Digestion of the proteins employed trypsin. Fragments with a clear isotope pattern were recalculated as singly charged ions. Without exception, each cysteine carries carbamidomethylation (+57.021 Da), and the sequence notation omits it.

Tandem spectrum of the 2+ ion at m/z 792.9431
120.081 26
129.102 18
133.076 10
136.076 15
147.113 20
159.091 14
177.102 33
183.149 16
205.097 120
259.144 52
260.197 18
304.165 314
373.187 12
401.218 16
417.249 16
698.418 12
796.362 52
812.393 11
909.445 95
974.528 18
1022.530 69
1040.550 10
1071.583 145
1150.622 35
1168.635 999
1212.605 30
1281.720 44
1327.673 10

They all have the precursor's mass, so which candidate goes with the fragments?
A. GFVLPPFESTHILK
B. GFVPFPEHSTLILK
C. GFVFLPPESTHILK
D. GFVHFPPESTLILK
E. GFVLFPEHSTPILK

A, which is GFVLPPFESTHILK.

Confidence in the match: 99%
Explained peaks:
1168.635  y10
304.165  b3
1071.583  y9
205.097  b2
1281.720  y11
1150.622  y10-H2O
177.102  a2
1212.605  b11
120.081  immonium F
147.113  y1
129.102  y1-H2O
260.197  y2
974.528  y8
417.249  b4
698.418  y6